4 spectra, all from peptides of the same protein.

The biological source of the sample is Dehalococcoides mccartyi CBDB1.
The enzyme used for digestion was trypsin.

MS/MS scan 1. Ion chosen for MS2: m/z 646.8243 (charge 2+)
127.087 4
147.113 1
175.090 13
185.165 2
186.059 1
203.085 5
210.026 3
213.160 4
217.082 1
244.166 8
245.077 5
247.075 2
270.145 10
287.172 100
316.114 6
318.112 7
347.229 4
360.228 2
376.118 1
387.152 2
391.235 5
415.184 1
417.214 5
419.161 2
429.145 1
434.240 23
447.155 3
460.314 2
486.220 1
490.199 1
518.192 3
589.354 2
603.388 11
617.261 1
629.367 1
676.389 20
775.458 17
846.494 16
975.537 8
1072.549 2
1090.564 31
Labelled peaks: 1090.564 (y10) | 676.389 (y6) | 775.458 (y7) | 846.494 (y8) | 175.090 (a2) | 975.537 (y9) | 318.112 (b3) | 316.114 (int. DEA) | 203.085 (b2) | 245.077 (int. DE) | 347.229 (y3) | 447.155 (b4) | 518.192 (b5) | 589.354 (y5) | 460.314 (y4) | 247.075 (int. MD) | 1072.549 (y10-H2O) | 419.161 (a4) | 617.261 (b6) | 376.118 (int. MDE) | 490.199 (a5) | 217.082 (int. SE) | 147.113 (y1) | 415.184 (int. DEAV) | 429.145 (b4-H2O)
Sequences that fit:
  AMDEAVSELSLK, 99%

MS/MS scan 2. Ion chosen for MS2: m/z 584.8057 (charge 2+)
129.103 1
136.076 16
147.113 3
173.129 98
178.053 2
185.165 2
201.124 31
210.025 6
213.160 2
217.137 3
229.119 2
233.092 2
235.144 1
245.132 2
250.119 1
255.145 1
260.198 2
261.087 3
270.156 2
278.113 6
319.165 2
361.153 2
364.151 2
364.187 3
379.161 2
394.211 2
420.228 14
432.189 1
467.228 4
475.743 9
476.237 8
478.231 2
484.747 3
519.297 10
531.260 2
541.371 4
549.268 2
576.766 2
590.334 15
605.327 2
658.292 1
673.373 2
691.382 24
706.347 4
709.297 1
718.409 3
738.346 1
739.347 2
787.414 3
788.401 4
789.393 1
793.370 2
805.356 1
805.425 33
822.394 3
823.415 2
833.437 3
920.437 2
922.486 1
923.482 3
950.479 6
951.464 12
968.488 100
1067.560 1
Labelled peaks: 968.488 (y8) | 173.129 (a2) | 805.425 (y7) | 201.124 (b2) | 691.382 (y6) | 136.076 (imm(Y)) | 590.334 (y5) | 420.228 (y3) | 951.464 (y8-NH3) | 519.297 (y4) | 475.743 (y8-H2O^2) | 476.237 (y8-NH3^2) | 278.113 (int. YN) | 950.479 (y8-H2O) | 788.401 (y7-NH3) | 147.113 (y1) | 364.187 (b3) | 484.747 (y8^2) | 787.414 (y7-H2O) | 673.373 (y6-H2O) | 394.211 (y7-H2O^2) | 260.198 (y2) | 379.161 (int. YNT) | 478.231 (b4) | 361.153 (int. YNT-H2O) | 1067.560 (y9) | 250.119 (int. YN-CO) | 432.189 (int. TAVC(+57.02)) | 129.103 (y1-H2O)
Sequences that fit:
  TVYNTAVC(+57.02)LK, 99%

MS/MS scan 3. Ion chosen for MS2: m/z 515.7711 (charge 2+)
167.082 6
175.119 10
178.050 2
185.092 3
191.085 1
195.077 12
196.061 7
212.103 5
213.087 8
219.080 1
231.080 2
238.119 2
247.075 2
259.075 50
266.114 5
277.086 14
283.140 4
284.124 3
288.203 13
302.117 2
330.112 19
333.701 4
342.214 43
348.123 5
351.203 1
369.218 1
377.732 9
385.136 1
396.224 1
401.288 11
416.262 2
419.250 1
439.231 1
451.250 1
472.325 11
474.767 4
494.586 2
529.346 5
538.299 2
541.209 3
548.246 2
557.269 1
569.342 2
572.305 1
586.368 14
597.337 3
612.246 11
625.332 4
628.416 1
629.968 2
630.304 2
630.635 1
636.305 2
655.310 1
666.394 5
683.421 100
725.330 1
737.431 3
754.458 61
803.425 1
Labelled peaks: 683.421 (y6) | 754.458 (y7) | 259.075 (b2-H2O) | 342.214 (y6^2) | 330.112 (b3-H2O) | 586.368 (y5) | 277.086 (b2) | 288.203 (y2) | 401.288 (y3) | 612.246 (b6-H2O) | 472.325 (y4) | 175.119 (y1) | 377.732 (y7^2) | 213.087 (b2-CH4SO) | 666.394 (y6-NH3) | 348.123 (b3) | 212.103 (int. PN) | 333.701 (y6-NH3^2) | 283.140 (int. APN) | 541.209 (b5-H2O) | 737.431 (y7-NH3) | 284.124 (b3-CH4SO) | 569.342 (y5-NH3) | 219.080 (int. M(+15.99)A) | 369.218 (y7-NH3^2) | 191.085 (int. M(+15.99)A-CO) | 396.224 (int. PNAI) | 725.330 (b7-H2O) | 419.250 (y8-CH4SO^2) | 451.250 (y8^2)
Sequences that fit:
  EM(+15.99)APNAIIR, 99%

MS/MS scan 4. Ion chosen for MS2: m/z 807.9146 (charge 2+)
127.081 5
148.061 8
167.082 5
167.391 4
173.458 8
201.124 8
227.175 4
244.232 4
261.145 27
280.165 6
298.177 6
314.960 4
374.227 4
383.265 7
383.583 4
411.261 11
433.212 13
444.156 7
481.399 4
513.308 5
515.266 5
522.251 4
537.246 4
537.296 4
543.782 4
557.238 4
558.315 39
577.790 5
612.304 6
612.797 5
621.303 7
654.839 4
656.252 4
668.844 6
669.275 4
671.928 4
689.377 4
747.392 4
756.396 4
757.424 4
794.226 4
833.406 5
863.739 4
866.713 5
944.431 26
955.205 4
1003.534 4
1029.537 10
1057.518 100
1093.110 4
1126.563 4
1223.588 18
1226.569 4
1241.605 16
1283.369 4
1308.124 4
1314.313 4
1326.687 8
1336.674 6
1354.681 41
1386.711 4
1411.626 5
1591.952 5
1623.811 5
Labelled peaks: 1057.518 (b9) | 1354.681 (b12) | 558.315 (y5) | 261.145 (y2) | 944.431 (b8) | 1223.588 (b11-H2O) | 1241.605 (b11) | 411.261 (int. IPSL) | 201.124 (a2) | 148.061 (y1) | 1326.687 (a12) | 621.303 (b11^2) | 668.844 (b12-H2O^2) | 612.304 (b11-H2O^2) | 1336.674 (b12-H2O) | 298.177 (int. IPS) | 280.165 (int. IPS-H2O) | 612.797 (b11-NH3^2) | 577.790 (b10^2) | 374.227 (y3) | 227.175 (int. LL) | 1386.711 (y12)
Sequences that fit:
  DIDELSRDIPSLLE, 98%

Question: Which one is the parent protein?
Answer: Tubulin-like protein CetZ (cetZ, A0A916NUN7).

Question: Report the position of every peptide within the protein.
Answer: TVYNTAVCLK (157-166), AMDEAVSELSLK (273-284), EMAPNAIIR (318-326), DIDELSRDIPSLLE (379-392).

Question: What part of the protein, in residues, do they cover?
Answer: The sequence coverage is 45 of 392 residues, equal to 11%.